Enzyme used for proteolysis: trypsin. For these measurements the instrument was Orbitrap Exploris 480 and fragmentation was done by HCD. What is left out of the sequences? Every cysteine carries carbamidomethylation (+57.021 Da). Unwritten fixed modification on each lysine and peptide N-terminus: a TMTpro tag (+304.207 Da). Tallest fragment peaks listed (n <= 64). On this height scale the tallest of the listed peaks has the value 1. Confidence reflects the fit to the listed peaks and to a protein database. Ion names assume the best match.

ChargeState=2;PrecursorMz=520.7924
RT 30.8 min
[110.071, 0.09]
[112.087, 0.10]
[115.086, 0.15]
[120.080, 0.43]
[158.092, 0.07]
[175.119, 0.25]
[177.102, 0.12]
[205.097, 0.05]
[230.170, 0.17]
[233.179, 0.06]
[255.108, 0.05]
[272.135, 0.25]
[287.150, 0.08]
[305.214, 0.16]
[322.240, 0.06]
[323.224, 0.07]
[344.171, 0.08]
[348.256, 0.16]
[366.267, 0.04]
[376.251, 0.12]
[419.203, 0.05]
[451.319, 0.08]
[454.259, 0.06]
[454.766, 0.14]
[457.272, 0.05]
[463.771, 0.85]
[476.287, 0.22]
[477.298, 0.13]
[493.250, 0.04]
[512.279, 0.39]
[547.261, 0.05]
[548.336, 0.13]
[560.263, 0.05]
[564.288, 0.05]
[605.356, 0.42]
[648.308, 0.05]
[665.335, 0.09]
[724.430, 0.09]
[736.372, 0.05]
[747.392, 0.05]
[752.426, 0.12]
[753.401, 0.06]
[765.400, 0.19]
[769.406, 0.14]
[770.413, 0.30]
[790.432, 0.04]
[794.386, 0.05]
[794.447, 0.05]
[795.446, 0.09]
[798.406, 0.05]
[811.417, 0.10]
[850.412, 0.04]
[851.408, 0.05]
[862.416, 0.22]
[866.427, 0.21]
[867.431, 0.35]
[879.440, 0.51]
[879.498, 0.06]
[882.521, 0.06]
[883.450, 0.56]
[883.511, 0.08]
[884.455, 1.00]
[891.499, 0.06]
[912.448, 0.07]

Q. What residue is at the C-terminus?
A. Asparagine, written N.

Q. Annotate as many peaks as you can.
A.
ion	m/z
y4	493.250
y5 +A	564.288
y6 +T	665.335
b1 +A	376.251
b2 +T	477.298
b3 +A	548.336
b4 +G	605.356
b5 +F	752.426
b6²⁺ +R	454.766
y2-NH3	272.135
y3-NH3	419.203
y5-NH3	547.261
y6-NH3	648.308
b6-NH3	891.499
a1	348.256
a5	724.430
parent-NH3²⁺	512.279
imm R-NH3	112.087
imm F	120.080
intact tag	305.214

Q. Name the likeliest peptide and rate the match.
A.
- ATAGFRN (secure, 99%)

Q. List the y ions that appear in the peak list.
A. y4, y5 and y6.